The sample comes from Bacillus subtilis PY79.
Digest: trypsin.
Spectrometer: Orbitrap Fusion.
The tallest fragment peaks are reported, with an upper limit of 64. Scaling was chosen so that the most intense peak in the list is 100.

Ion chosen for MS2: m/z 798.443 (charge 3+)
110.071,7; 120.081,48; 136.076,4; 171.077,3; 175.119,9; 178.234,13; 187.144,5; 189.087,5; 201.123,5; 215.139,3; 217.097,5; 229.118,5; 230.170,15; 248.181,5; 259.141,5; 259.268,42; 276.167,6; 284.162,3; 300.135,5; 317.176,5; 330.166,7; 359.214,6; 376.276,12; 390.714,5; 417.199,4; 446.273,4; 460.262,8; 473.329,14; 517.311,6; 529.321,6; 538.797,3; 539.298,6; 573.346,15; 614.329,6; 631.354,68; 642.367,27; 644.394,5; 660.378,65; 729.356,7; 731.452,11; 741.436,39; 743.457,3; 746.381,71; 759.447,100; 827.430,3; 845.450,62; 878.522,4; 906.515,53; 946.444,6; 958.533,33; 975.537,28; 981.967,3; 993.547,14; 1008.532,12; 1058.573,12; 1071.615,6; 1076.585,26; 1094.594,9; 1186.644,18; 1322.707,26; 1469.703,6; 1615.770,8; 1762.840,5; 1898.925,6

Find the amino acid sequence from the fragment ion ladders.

The precursor's neutral mass is 2392.307 Da, given m/z 798.443 and charge 3+.

Series: y; read from: C-terminus; start: water plus a proton (19.018):
y1 175.119: +156.101 = R
y2 276.167: +101.048 = T
y4 446.273: +170.106 = a mass that would fit A + V, or G + L/I
y5 517.311: +71.038 = A
y6 631.354: +114.043 = N
y7 746.381: +115.027 = tentatively D
y8 845.450: +99.069 = V
y9 958.533: +113.083 = L/I
y10 1071.615: +113.082 = L/I
y11 1186.644: +115.029 = D
Subtracting the last y ion from MH+: 1206.67 = an unassigned stretch

b series (read from the N-terminus; start 1.007, a proton):
b1 359.214: +358.207 = E with the terminal +229.16
b2 460.262: +101.048 = T
b3 573.346: +113.084 = L/I
b4 660.378: +87.032 = S
b5 759.447: +99.069 = V
b6 906.515: +147.068 = F
b7 993.547: +87.032 = S
b8 1094.594: +101.047 = T
b10 1322.707: +228.113 = a mass that would fit D + L/I, or E + V, or M + P

Joining the ladders at b 1094.594 and y 1186.644: 113.08 = L/I

Partial sequence: [TMT6plex]-ETLSVFSTLDLLV{115.027}NA{170.106}TR. Read L as L or I.

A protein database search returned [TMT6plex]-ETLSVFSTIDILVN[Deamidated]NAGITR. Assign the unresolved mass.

N[Deamidated] weighs 115.027, for the gap of 115.027.
GI weighs 170.106, for the gap of 170.106.
Peptide mass: 2392.305 Da (calculated).

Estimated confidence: very high, 99%
Fragment assignments: 120.081 (immonium F) | 171.077 (ST-18 internal) | 175.119 (y1) | 187.144 (TL-28 internal) | 189.087 (ST internal) | 201.123 (LS internal) | 215.139 (TL internal) | 229.118 (ID internal) | 230.170 (intact tag) | 259.141 (y2-17) | 276.167 (y2) | 330.166 (TID internal) | 359.214 (b1) | 417.199 (STID internal) | 446.273 (y4) | 460.262 (b2) | 517.311 (y5) | 573.346 (b3) | 614.329 (y6-17) | 631.354 (y6) | 642.367 (b4-18) | 660.378 (b4) | 729.356 (y7-17) | 731.452 (a5) | 741.436 (b5-18) | 746.381 (y7) | 759.447 (b5) | 845.450 (y8) | 878.522 (a6) | 906.515 (b6) | 958.533 (y9) | 975.537 (b7-18) | 993.547 (b7) | 1071.615 (y10) | 1076.585 (b8-18) | 1094.594 (b8) | 1186.644 (y11) | 1322.707 (b10)